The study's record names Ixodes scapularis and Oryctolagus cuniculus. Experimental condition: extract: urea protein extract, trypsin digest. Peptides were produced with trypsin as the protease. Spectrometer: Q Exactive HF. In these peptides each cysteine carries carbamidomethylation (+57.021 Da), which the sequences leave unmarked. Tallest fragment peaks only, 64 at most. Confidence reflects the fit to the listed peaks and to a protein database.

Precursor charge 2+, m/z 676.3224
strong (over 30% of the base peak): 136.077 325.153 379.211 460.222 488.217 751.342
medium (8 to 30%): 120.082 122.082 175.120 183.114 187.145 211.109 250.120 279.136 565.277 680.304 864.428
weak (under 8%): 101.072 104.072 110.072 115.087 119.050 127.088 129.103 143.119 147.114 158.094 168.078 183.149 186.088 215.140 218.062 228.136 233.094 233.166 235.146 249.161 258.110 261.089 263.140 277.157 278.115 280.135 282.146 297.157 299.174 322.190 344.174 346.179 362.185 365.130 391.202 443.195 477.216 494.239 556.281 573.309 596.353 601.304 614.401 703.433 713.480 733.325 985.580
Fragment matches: [(325.153, "b3+"), (751.342, "y7+"), (136.077, "imm. Y"), (460.222, "a4+"), (488.217, "b4+"), (379.211, "y3+"), (565.277, "y5+"), (680.304, "y6+"), (211.109, "b2+"), (864.428, "y8+"), (183.114, "a2+"), (175.120, "y1+"), (250.120, "internal NY-CO"), (120.082, "imm. F"), (494.239, "y4+"), (249.161, "internal YI-CO"), (278.115, "internal NY"), (601.304, "b5+"), (297.157, "a3+"), (101.072, "imm. Q"), (573.309, "a5+"), (158.094, "y1-NH3+"), (733.325, "y7-H2O+"), (322.190, "y2+"), (391.202, "internal NYI"), (362.185, "y3-NH3+"), (477.216, "y4-NH3+"), (258.110, "internal ADA"), (277.157, "internal YI")]
Likeliest peptide: (-17.03)-QVNYIADADGFR
Match confidence: 0.99
Formula: C60H86N16O20
Calculated mass: 1350.6204 Da
Mass error: +7.3 ppm
Matched intensity: 82%
Bond coverage: 10 of 11
Measured neutral mass: 1350.630 Da
Stretches of unproven order: Q1-V2